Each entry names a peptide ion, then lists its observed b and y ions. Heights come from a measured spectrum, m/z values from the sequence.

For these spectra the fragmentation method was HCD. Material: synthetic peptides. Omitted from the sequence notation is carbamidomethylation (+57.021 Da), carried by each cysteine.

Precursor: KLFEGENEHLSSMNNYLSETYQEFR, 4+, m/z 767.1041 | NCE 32
<peaks>
[175.119, 22] = y1+
[242.186, 3] = b2+
[322.187, 17] = y2+
[371.680, 3] = y5++
[389.255, 4] = b3+
[451.230, 12] = y3+
[518.297, 3] = b4+
[542.757, 9] = b9++
[577.598, 6] = b15+++
[579.289, 24] = y4+
[599.299, 10] = b10++
[631.953, 4] = b16+++
[642.815, 11] = b11++
[668.314, 7] = y10++
[686.331, 23] = b12++
[704.361, 3] = b6+
[742.352, 32] = y5+
[751.851, 14] = b13++
[808.872, 52] = b14++
[843.400, 37] = y6+
[865.894, 100] = b15++
[947.425, 36] = b16++
[972.442, 21] = y7+
[1003.967, 7] = b17++
[1059.474, 74] = y8+
[1084.506, 5] = b9+
[1172.558, 18] = y9+
</peaks>

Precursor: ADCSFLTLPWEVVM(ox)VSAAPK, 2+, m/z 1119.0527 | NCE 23
<peaks>
[244.166, 9] = y2+
[315.203, 4] = y3+
[347.102, 2] = b3+
[386.240, 2] = y4+
[434.134, 1] = b4+
[473.272, 7] = y5+
[572.340, 1] = y6+
[581.202, 8] = b5+
[665.347, 1] = y12++
[694.286, 14] = b6+
[719.376, 3] = y7+
[795.334, 14] = b7+
[818.444, 4] = y8+
[902.489, 1] = y16++
[908.418, 32] = b8+
[917.512, 4] = y9+
[1005.471, 1] = b9+
[1026.021, 1] = y18++
[1046.555, 3] = y10+
[1191.550, 1] = b10+
[1232.634, 2] = y11+
[1320.593, 1] = b11+
[1329.687, 100] = y12+
[1419.661, 1] = b12+
[1442.771, 12] = y13+
[1518.730, 1] = b13+
[1543.819, 11] = y14+
[1656.903, 3] = y15+
</peaks>

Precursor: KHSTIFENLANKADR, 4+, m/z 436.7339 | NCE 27
<peaks>
[175.119, 9] = y1+
[177.100, 1] = b3++
[181.095, 1] = y3++
[227.624, 3] = b4++
[245.143, 2] = y4++
[263.152, 1] = y7+++
[266.161, 6] = b2+
[284.166, 8] = b5++
[290.146, 4] = y2+
[302.164, 5] = y5++
[337.683, 13] = y6++
[353.193, 2] = b3+
[357.700, 3] = b6++
[361.183, 15] = y3+
[393.204, 20] = y10+++
[394.225, 13] = y7++
[422.222, 4] = b7++
[430.898, 1] = y11+++
[451.246, 44] = y8++
[454.241, 14] = b4+
[479.243, 6] = b8++
[489.278, 6] = y4+
[515.767, 59] = y9++
[535.785, 3] = b9++
[567.325, 14] = b5+
[571.304, 6] = b10++
[589.302, 100] = y10++
[603.321, 15] = y5+
[645.844, 5] = y11++
[674.358, 17] = y6+
[696.367, 2] = y12++
[714.393, 2] = b6+
[787.442, 4] = y7+
[843.436, 1] = b7+
[901.485, 5] = y8+
[957.479, 1] = b8+
[1030.528, 1] = y9+
</peaks>

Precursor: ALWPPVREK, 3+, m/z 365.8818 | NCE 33
<peaks>
[147.113, 14] = y1+
[185.128, 7] = b2+
[276.155, 12] = y2+
[314.692, 17] = y5++
[363.219, 30] = y6++
[432.257, 3] = y3+
[531.325, 9] = y4+
[628.378, 100] = y5+
[725.430, 21] = y6+
</peaks>

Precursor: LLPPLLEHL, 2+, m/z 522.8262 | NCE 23
<peaks>
[132.102, 1] = y1+
[227.175, 6] = b2+
[269.161, 1] = y2+
[324.228, 1] = b3+
[361.216, 1] = y6++
[409.742, 100] = y7++
[466.284, 1] = y8++
[511.287, 1] = y4+
[624.372, 1] = y5+
[721.424, 3] = y6+
[818.477, 18] = y7+
</peaks>

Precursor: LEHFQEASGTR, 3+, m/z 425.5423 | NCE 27
<peaks>
[167.098, 1] = y3++
[175.119, 6] = y1+
[210.614, 5] = y4++
[243.134, 2] = b2+
[246.132, 1] = y5++
[264.134, 1] = b4++
[276.167, 4] = y2+
[310.654, 1] = y6++
[328.164, 5] = b5++
[333.188, 33] = y3+
[374.683, 1] = y7++
[380.193, 14] = b3+
[392.685, 9] = b6++
[420.220, 100] = y4+
[428.203, 2] = b7++
[448.217, 1] = y8++
[471.719, 1] = b8++
[491.257, 35] = y5+
[516.747, 3] = y9++
[527.261, 6] = b4+
[581.268, 3] = y10++
[620.300, 14] = y6+
[655.320, 13] = b5+
[748.358, 2] = y7+
[784.362, 15] = b6+
[855.400, 2] = b7+
[895.427, 3] = y8+
</peaks>

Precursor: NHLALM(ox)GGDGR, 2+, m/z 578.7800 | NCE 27
<peaks>
[175.119, 4] = y1+
[232.140, 32] = y2+
[252.109, 100] = b2+
[365.193, 48] = b3+
[436.230, 24] = b4+
[461.210, 11] = y5+
[521.759, 20] = y10++
[549.314, 7] = b5+
[608.246, 20] = y6+
[696.350, 7] = b6+
[721.330, 28] = y7+
[792.367, 71] = y8+
[905.451, 63] = y9+
[925.420, 15] = b9+
</peaks>

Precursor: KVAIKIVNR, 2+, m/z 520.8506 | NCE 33
<peaks>
[175.119, 26] = y1+
[228.171, 6] = b2+
[289.162, 3] = y2+
[299.208, 5] = b3+
[315.208, 8] = y5++
[388.230, 12] = y3+
[407.269, 24] = y7++
[412.292, 8] = b4+
[456.803, 26] = y8++
[501.314, 31] = y4+
[540.387, 4] = b5+
[629.409, 55] = y5+
[742.493, 30] = y6+
[813.531, 100] = y7+
[912.599, 27] = y8+
</peaks>

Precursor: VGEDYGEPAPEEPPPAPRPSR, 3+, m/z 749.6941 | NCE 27
<peaks>
[157.097, 4] = b2+
[175.119, 1] = y1+
[286.140, 4] = b3+
[306.682, 1] = y5++
[342.201, 1] = y6++
[359.204, 1] = y3+
[390.727, 1] = y7++
[401.167, 8] = b4+
[439.254, 2] = y8++
[487.780, 24] = y9++
[552.301, 3] = y10++
[564.230, 4] = b5+
[612.358, 1] = y5+
[616.823, 1] = y11++
[621.251, 2] = b6+
[665.349, 21] = y12++
[700.868, 4] = y13++
[749.394, 100] = y14++
[780.448, 1] = y7+
[813.915, 4] = y15++
[842.426, 22] = y16++
[847.347, 1] = b8+
[877.500, 1] = y8+
[918.384, 2] = b9+
[923.958, 7] = y17++
[974.553, 2] = y9+
[981.471, 5] = y18++
[1036.982, 1] = b20++
[1045.993, 1] = y19++
[1074.503, 4] = y20++
[1273.522, 1] = b12+
</peaks>

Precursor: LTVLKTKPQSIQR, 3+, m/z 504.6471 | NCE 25
<peaks>
[175.119, 4] = y1+
[215.139, 28] = b2+
[303.178, 1] = y2+
[314.207, 10] = b3+
[364.706, 20] = y6++
[416.262, 2] = y3+
[427.292, 5] = b4+
[428.754, 5] = y7++
[441.295, 1] = b8++
[479.277, 31] = y8++
[503.294, 9] = y4+
[543.325, 76] = y9++
[555.386, 2] = b5+
[599.867, 100] = y10++
[605.382, 1] = b11++
[631.352, 2] = y5+
[649.401, 94] = y11++
[656.434, 4] = b6+
[669.411, 1] = b12++
[699.925, 36] = y12++
[728.405, 21] = y6+
[784.529, 3] = b7+
[856.500, 3] = y7+
[957.548, 6] = y8+
</peaks>

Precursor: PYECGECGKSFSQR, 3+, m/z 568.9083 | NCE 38
<peaks>
[175.119, 21] = y1+
[261.123, 23] = b2+
[303.178, 7] = y2+
[376.706, 2] = y6++
[390.166, 9] = b3+
[390.210, 23] = y3+
[405.217, 2] = y7++
[485.232, 23] = y8++
[537.278, 30] = y4+
[549.753, 4] = y9++
[550.197, 3] = b4+
[578.264, 18] = y10++
[607.218, 2] = b5+
[624.310, 100] = y5+
[658.280, 50] = y11++
[722.801, 23] = y12++
[736.261, 4] = b6+
[752.405, 16] = y6+
[804.333, 18] = y13++
[809.426, 45] = y7+
[896.291, 1] = b7+
[969.457, 38] = y8+
[1098.500, 8] = y9+
[1155.521, 24] = y10+
[1315.552, 12] = y11+
[1444.594, 1] = y12+
</peaks>

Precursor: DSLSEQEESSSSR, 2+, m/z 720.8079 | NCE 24
<peaks>
[203.066, 25] = b2+
[349.183, 19] = y3+
[403.182, 25] = b4+
[436.215, 30] = y4+
[523.247, 40] = y5+
[563.236, 25] = y10++
[619.778, 60] = y11++
[652.290, 37] = y6+
[781.332, 73] = y7+
[909.391, 83] = y8+
[1038.433, 37] = y9+
[1125.465, 100] = y10+
</peaks>

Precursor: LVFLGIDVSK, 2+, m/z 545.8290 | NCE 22
<peaks>
[147.113, 5] = y1+
[213.160, 73] = b2+
[360.228, 19] = b3+
[439.753, 26] = y8++
[448.240, 6] = y4+
[473.312, 10] = b4+
[489.287, 3] = y9++
[561.324, 6] = y5+
[618.346, 45] = y6+
[731.430, 19] = y7+
[878.498, 100] = y8+
[977.567, 4] = y9+
</peaks>